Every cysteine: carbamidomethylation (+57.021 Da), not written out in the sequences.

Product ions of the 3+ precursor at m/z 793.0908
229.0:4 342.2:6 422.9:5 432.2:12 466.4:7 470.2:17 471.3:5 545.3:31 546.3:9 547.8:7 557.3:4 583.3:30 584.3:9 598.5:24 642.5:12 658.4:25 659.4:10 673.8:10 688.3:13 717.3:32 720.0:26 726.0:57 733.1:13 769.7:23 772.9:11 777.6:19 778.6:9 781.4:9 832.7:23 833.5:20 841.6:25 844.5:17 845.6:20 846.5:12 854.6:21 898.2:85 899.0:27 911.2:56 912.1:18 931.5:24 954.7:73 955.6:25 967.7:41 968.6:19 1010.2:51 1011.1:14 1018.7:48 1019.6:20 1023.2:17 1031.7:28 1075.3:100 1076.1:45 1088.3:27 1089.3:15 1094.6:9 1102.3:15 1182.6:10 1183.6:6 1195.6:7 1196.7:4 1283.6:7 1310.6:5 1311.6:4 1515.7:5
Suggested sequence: (+26.02)-AMLQLLQDKDTYSWLLKER [strong, 85%]
Modifications: an acetaldehyde adduct on the N-terminus
Share of listed intensity explained: 53%
Bonds covered: 16 of 18
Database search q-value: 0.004
Species: Homo sapiens
Precursor neutral mass: 2376.251 Da
Order taken from the database: A1-M2, K17-E18
Annotated peaks: {"1075.3": "y(17)^2+", "898.2": "y(14)^2+", "954.7": "y(15)^2+", "1018.7": "y(16)^2+", "717.3": "y(17)^3+", "545.3": "y(4)", "583.3": "b(5)", "720.0": "y(11)^2+", "841.6": "y(13)^2+", "658.4": "y(5)", "598.5": "y(9)^2+", "931.5": "y(7)", "777.6": "y(12)^2+", "470.2": "b(4)", "844.5": "y(6)", "1102.3": "b(18)^2+", "642.5": "b(11)^2+", "432.2": "y(3)", "1182.6": "b(10)", "659.4": "y(5) 13C", "584.3": "b(5) 13C", "546.3": "y(4) 13C", "1094.6": "y(8)", "466.4": "y(7)^2+", "1195.6": "y(9)", "547.8": "y(8)^2+", "1283.6": "b(11)", "1183.6": "b(10) 13C", "342.2": "b(3)", "471.3": "b(4) 13C", "422.9": "y(6)^2+", "1515.7": "b(13)-H2O", "1310.6": "y(10)", "1196.7": "y(9) 13C", "229.0": "b(2)", "1311.6": "y(10) 13C"}

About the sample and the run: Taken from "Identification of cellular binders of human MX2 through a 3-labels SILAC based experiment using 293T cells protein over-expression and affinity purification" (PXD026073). The sample was sourced from Homo sapiens. Experimental condition: strain: 293T; material: cell lysate; extract: streptavidin affinity purification. Proteolytic enzyme: trypsin. Note that the instrument was LTQ Orbitrap Velos. MS2 resolution: low (0.5 m/z tolerance).